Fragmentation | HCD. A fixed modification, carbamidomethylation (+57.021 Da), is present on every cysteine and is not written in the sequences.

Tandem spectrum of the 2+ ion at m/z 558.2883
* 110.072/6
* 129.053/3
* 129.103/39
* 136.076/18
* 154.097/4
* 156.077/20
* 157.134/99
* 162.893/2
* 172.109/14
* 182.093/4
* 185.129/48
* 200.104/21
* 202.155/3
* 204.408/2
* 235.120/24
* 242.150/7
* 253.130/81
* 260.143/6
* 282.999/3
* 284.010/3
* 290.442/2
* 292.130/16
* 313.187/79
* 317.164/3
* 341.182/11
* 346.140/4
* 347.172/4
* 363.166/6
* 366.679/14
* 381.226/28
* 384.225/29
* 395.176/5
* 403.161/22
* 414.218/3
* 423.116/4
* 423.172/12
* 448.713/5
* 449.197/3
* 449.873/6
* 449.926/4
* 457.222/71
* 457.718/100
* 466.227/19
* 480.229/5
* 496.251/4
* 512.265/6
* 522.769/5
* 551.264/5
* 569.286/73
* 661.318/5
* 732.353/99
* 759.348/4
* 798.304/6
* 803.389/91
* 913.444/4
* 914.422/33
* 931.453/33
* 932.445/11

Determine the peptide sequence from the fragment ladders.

The precursor appears at m/z 558.2883 with charge 2+; its neutral mass is 1114.562 Da.

y ions in order from the C-terminus, measured from water plus a proton (19.018):
y1 156.077: +137.059 = H
y2 253.130: +97.053 = P
y3 381.226: +128.096 = K
y4 512.265: +131.039 = M
y5 569.286: +57.021 = G
y6 732.353: +163.067 = Y
y7 803.389: +71.036 = A
y8 931.453: +128.064 = Q
Interval from the last y ion to the full peptide (MH+): 184.12 = possibly A + L/I (order not shown)

Starting from a proton (1.007), the b series reads from the N-terminus:
b2 185.129: +184.122 = possibly A + L/I (order not shown)
b3 313.187: +128.058 = Q
b4 384.225: +71.038 = A

What the steps support is [184.122]QAYGMKPH; they leave the rest open.

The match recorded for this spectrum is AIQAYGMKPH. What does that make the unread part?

AI weighs 184.121, for the gap of 184.122.
Whole peptide: calculated 1114.559 Da, measured 1114.562.

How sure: 0.99
Fragment ions: 156.077 = y1, 253.130 = y2, 381.226 = y3, 512.265 = y4, 569.286 = y5, 732.353 = y6, 366.679 = y6^2, 803.389 = y7, 931.453 = y8, 466.227 = y8^2, 522.769 = y9^2, 185.129 = b2, 313.187 = b3, 384.225 = b4, 235.120 = y2-H2O, 914.422 = y8-NH3, 457.718 = y8-NH3^2, 157.134 = a2, 172.109 = internal QA-CO, 200.104 = internal QA, 242.150 = internal IQ, 260.143 = internal MK, 292.130 = internal AYG, 317.164 = internal GMK, 363.166 = internal QAY, 414.218 = internal GMKP, 423.172 = internal AYGM, 480.229 = internal YGMK, 110.072 = H immonium, 136.076 = Y immonium